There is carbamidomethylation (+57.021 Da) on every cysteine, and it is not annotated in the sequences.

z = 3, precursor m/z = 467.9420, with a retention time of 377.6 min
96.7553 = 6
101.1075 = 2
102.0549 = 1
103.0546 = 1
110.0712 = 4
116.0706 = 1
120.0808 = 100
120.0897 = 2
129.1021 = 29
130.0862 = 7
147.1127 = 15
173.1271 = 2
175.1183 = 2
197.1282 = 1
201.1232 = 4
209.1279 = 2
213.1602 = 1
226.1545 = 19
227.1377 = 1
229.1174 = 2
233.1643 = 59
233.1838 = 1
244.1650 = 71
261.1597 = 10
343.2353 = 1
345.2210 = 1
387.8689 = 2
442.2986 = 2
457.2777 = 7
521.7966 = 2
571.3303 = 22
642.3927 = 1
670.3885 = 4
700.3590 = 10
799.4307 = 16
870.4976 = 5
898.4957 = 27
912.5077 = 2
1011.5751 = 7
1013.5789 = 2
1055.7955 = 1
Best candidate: FIVELRSDVVPK
Match confidence: confident, 99%
Modifications: none
Formula: C65H108N16O18
Theoretical neutral mass: 1400.8028 Da
Precursor error: +1.0 ppm
Precursor neutral mass: 1400.804 Da
Residues the ladder does not order: F1-I2, L5-D8
Assignments:
147.11: y(1)
244.17: y(2)
343.24: y(3)
442.30: y(4)
457.28: y(8) 2+
521.80: y(9) 2+
571.33: y(10) 2+
261.16: b(2)
129.10: y(1)-H2O
130.09: y(1)-NH3
226.15: y(2)-H2O
227.14: y(2)-NH3
233.16: a(2)
197.13: VP internal
201.12: VE-CO internal
213.16: IV internal
229.12: VE internal
101.11: imm(K)
102.05: imm(E)
120.08: imm(F)

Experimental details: Derived from Trichoplax sp. H2. Proteolysis: trypsin. Fragment spectra were generated by HCD and measured on Q Exactive.